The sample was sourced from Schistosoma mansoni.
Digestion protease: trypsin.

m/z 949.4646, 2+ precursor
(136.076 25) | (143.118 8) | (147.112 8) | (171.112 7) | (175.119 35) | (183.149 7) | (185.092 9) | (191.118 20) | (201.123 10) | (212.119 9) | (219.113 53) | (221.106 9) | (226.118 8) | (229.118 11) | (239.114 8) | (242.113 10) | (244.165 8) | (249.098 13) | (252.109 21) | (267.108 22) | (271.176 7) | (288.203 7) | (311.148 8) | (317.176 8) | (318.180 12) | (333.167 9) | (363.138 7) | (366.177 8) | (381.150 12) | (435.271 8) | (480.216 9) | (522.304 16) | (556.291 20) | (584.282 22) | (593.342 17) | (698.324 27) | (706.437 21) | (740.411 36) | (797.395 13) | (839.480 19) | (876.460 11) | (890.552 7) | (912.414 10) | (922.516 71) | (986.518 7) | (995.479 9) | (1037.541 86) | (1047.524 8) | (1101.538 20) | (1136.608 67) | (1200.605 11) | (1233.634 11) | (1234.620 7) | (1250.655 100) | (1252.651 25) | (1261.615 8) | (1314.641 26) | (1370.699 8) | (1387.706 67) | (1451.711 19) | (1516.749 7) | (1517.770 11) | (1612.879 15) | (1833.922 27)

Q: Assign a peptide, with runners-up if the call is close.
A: {"FAVEHNVDM[+15.9949]VFASFIR": "almost certain"}

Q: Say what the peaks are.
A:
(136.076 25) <?> | (143.118 8) <?> | (147.112 8) <?> | (171.112 7) <?> | (175.119 35) <y1> | (183.149 7) <?> | (185.092 9) <?> | (191.118 20) <a2> | (201.123 10) <?> | (212.119 9) <?> | (219.113 53) <b2> | (221.106 9) <?> | (226.118 8) <?> | (229.118 11) <?> | (239.114 8) <?> | (242.113 10) <?> | (244.165 8) <?> | (249.098 13) <?> | (252.109 21) <?> | (267.108 22) <?> | (271.176 7) <y2-NH3> | (288.203 7) <y2> | (311.148 8) <?> | (317.176 8) <?> | (318.180 12) <b3> | (333.167 9) <?> | (363.138 7) <?> | (366.177 8) <internal VEH> | (381.150 12) <internal EHN> | (435.271 8) <y3> | (480.216 9) <internal VEHN> | (522.304 16) <y4> | (556.291 20) <a5> | (584.282 22) <b5> | (593.342 17) <y5> | (698.324 27) <b6> | (706.437 21) <?> | (740.411 36) <y6> | (797.395 13) <b7> | (839.480 19) <y7> | (876.460 11) <?> | (890.552 7) <?> | (912.414 10) <b8> | (922.516 71) <y8-CH4SO> | (986.518 7) <y8> | (995.479 9) <?> | (1037.541 86) <y9-CH4SO> | (1047.524 8) <?> | (1101.538 20) <y9> | (1136.608 67) <y10-CH4SO> | (1200.605 11) <y10> | (1233.634 11) <?> | (1234.620 7) <?> | (1250.655 100) <y11-CH4SO> | (1252.651 25) <?> | (1261.615 8) <?> | (1314.641 26) <y11> | (1370.699 8) <?> | (1387.706 67) <y12-CH4SO> | (1451.711 19) <y12> | (1516.749 7) <y13-CH4SO> | (1517.770 11) <?> | (1612.879 15) <?> | (1833.922 27) <?>